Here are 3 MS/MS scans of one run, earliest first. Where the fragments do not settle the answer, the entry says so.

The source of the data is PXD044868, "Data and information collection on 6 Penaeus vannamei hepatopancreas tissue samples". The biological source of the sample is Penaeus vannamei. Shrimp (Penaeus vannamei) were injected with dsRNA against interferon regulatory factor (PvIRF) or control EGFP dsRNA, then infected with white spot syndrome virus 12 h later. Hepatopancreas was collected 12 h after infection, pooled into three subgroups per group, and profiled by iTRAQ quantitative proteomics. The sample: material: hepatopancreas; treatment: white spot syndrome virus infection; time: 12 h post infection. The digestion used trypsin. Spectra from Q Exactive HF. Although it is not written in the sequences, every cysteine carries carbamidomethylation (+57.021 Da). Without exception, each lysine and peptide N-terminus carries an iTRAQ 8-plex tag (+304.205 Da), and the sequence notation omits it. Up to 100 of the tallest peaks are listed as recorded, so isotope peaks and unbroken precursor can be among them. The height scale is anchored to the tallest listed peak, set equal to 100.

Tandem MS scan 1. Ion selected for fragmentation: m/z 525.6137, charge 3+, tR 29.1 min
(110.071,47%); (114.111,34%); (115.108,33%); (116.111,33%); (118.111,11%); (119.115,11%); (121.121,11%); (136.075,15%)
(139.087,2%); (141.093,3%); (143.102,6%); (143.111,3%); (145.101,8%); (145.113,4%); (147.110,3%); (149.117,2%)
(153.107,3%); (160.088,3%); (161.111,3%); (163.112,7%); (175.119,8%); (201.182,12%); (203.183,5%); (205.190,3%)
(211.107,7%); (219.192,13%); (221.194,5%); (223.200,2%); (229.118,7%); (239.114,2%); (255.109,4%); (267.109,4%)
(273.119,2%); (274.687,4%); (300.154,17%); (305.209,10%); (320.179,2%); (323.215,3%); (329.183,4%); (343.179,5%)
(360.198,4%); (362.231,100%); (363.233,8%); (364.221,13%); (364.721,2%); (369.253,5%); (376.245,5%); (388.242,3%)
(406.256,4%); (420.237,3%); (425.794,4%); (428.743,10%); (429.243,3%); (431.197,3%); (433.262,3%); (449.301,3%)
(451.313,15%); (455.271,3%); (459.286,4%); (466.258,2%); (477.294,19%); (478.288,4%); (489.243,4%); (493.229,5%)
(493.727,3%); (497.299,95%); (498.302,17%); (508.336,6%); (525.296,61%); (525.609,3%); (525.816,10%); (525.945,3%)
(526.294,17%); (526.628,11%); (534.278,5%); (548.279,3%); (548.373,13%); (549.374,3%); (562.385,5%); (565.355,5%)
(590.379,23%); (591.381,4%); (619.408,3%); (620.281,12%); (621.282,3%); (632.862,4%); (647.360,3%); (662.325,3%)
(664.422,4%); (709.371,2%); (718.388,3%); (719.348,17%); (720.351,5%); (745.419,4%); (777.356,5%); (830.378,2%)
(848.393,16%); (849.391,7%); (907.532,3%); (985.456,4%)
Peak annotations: 175.119 -> y(1), 360.198 -> y(3), 489.243 -> y(4), 620.281 -> y(5), 719.348 -> y(6), 848.393 -> y(7), 985.456 -> y(8), 493.229 -> y(8) 2+, 406.256 -> b(1), 477.294 -> b(2), 590.379 -> b(3), 364.221 -> b(4) 2+, 428.743 -> b(5) 2+, 830.378 -> y(7)-H2O, 459.286 -> b(2)-H2O, 449.301 -> a(2), 562.385 -> a(3), 525.609 -> parent 3+, 110.071 -> H immonium, 114.111 -> reporter, 115.108 -> reporter, 116.111 -> reporter, 118.111 -> reporter, 119.115 -> reporter, 121.121 -> reporter, 364.721 -> b(4) 2+ isotope, 429.243 -> b(5) 2+ isotope, 493.727 -> y(8) 2+ isotope, 525.945 -> parent 3+ isotope, 591.381 -> b(3) isotope, 621.282 -> y(5) isotope, 720.351 -> y(6) isotope, 849.391 -> y(7) isotope
Candidates, best first: {"TAIHEVMEQGR": 0.99}
Bond coverage: 9 of 10
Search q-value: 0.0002

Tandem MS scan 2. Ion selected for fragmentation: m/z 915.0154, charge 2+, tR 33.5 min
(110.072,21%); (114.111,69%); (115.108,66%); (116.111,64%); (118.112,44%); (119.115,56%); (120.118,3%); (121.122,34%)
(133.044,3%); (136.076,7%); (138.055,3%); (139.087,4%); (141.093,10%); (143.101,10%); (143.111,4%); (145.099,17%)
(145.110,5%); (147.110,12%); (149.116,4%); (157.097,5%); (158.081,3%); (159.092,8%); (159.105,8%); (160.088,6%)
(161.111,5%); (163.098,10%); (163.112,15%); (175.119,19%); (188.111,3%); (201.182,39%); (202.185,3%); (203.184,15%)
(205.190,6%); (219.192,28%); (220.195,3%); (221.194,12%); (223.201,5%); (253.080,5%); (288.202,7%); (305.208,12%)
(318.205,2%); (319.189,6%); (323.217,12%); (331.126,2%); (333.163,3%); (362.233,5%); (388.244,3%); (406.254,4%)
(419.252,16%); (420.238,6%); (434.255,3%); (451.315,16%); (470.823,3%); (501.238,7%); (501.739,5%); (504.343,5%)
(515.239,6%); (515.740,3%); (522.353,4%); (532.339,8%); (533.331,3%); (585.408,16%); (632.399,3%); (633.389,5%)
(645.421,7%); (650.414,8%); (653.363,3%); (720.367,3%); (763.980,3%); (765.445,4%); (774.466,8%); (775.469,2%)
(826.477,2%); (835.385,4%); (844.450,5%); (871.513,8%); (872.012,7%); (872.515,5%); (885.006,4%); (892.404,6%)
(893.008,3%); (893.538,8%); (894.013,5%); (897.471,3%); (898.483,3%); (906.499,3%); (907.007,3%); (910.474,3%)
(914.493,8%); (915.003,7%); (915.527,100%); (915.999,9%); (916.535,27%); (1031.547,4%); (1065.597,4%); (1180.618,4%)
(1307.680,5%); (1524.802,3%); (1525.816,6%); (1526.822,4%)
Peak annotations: 451.315 -> y(1), 522.353 -> y(2), 650.414 -> y(3), 419.252 -> b(1), 532.339 -> b(2), 645.421 -> b(3), 774.466 -> b(4), 1065.597 -> b(6), 1307.680 -> b(8), 632.399 -> y(3)-H2O, 633.389 -> y(3)-NH3, 504.343 -> a(2), 906.499 -> parent-NH3 2+, 136.076 -> Y immonium, 114.111 -> reporter, 115.108 -> reporter, 116.111 -> reporter, 118.112 -> reporter, 119.115 -> reporter, 120.118 -> reporter, 121.122 -> reporter, 775.469 -> b(4) isotope, 907.007 -> parent-NH3 2+ isotope
Candidates, best first: {"NLLEYQNQAK": 0.99}
Bond coverage: 8 of 9
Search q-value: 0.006

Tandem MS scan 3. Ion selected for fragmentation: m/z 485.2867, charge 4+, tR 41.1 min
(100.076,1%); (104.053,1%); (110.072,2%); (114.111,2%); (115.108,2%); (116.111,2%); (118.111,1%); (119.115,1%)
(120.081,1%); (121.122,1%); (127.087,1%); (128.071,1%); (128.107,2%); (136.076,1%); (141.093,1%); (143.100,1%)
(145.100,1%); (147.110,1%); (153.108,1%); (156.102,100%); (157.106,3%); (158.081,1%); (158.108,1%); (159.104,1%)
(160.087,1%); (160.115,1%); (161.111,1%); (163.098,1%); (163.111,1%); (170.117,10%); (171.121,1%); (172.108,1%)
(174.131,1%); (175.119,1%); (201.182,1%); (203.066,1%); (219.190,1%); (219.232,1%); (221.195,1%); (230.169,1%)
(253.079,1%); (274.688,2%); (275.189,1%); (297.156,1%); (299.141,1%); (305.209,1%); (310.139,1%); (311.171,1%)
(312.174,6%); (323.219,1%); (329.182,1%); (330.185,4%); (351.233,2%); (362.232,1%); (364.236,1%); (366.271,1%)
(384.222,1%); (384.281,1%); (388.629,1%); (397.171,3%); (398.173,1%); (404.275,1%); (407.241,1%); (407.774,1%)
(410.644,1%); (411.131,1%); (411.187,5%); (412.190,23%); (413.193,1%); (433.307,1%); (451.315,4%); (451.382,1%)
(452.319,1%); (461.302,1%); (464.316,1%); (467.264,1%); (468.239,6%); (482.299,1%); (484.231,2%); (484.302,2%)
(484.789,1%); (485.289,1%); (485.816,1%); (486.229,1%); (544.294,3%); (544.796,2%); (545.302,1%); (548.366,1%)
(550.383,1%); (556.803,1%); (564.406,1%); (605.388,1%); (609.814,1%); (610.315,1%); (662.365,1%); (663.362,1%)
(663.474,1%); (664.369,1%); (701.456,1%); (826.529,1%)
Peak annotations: 451.315 -> y(1), 550.383 -> y(2), 663.474 -> y(3), 826.529 -> y(4), 482.299 -> y(5) 2+, 362.232 -> b(1), 461.302 -> b(2), 663.362 -> b(4), 556.803 -> b(8) 2+, 433.307 -> a(2), 485.289 -> parent 4+, 110.072 -> H immonium, 136.076 -> Y immonium, 114.111 -> reporter, 115.108 -> reporter, 116.111 -> reporter, 118.111 -> reporter, 119.115 -> reporter, 121.122 -> reporter, 452.319 -> y(1) isotope, 664.369 -> b(4) isotope
Candidates, best first: {"GVSDLAQHYLVK": 0.60}